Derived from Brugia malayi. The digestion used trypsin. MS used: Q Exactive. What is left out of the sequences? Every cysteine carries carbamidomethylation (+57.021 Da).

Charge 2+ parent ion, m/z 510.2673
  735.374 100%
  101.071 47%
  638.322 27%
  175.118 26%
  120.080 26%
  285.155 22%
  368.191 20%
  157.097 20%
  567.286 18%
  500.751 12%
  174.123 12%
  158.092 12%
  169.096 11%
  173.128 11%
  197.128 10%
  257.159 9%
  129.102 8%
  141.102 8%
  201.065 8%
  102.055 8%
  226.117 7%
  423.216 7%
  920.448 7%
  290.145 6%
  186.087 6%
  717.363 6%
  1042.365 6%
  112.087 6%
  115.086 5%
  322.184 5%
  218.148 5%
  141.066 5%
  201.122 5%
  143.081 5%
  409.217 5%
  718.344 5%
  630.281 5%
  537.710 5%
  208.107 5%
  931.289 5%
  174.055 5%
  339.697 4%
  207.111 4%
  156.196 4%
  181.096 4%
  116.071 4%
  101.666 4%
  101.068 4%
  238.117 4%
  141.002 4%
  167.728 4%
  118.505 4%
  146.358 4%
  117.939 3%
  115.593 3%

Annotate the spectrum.
mz,ion
101.07,Q immonium
112.09,R-NH3 immonium
120.08,F immonium
129.10,a(2)+
141.10,internal PA-CO
157.10,b(2)+
158.09,y(1)-NH3+
169.10,internal PA
175.12,y(1)+
186.09,internal GQ
226.12,internal QP
257.16,a(3)+
285.16,b(3)+
322.18,y(2)+
368.19,y(7)++
409.22,y(3)+
423.22,y(8)-H2O++
567.29,y(5)+
638.32,y(6)+
717.36,y(7)-H2O+
718.34,y(7)-NH3+
735.37,y(7)+
920.45,y(9)+

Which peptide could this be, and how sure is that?
VGQPAGTSFR [firm, 99%]

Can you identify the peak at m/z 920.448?
mz=920.448; ion=y(9)+; description=the last 9 residues (GQPAGTSFR), charge 1+

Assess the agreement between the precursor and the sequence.
The m/z calculates to 510.2671, so the error is +0.4 ppm.